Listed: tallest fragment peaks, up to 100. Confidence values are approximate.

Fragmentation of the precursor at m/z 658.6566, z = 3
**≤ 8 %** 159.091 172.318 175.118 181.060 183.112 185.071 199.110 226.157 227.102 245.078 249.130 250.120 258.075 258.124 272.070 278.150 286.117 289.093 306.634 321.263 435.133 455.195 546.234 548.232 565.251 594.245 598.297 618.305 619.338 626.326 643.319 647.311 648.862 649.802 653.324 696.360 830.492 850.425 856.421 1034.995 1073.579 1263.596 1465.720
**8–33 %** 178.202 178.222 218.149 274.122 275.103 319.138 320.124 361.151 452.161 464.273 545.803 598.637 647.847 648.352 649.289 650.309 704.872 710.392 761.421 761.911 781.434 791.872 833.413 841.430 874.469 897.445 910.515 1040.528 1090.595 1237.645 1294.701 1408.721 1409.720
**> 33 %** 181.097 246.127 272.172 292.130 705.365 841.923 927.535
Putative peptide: YQC[Carbamidomethyl]IN[Deamidated]GFYPATRGNIAK (0.99)
Monoisotopic mass: 1972.9465 Da
Precursor error: +0.7 ppm
Backbone bonds with an ion: 9 of 16
Precursor neutral mass: 1972.948 Da
Residues the ladder does not order: Y1-Q2, A10-I15, A16-K17
Fragment ions: 927.535: y9; 292.130: b2; 705.365: y13^2+; 841.923: y15^2+; 1409.720: y13; 1090.595: y10; 761.911: y14^2+; 452.161: b3; 464.273: y9^2+; 275.103: b2-NH3; 648.352: y12^2+ iso1; 647.847: y12^2+; 897.445: y16-NH3^2+; 274.122: b2-H2O; 218.149: y2; 320.124: int. N[Deamidated]GF; 910.515: y9-NH3; 1237.645: y11; 1294.701: y12; 833.413: y15-NH3^2+; 545.803: y10^2+; 696.360: y13-H2O^2+; 830.492: y8; 619.338: y11^2+; 1073.579: y10-NH3; 435.133: b3-NH3; 565.251: b4

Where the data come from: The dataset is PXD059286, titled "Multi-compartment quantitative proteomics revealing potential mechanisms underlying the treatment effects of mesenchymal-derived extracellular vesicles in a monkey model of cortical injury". Organism of origin: Macaca mulatta. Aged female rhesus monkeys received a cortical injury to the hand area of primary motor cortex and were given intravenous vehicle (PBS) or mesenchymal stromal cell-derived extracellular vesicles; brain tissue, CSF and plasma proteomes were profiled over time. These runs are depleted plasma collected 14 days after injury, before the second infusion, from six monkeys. Recorded for this sample: material: depleted plasma; health: cortical injury of primary motor cortex; time: 14 days after injury (before second infusion). Digest: trypsin. Tandem mass spectra were obtained on Orbitrap Fusion Lumos by means of HCD fragmentation.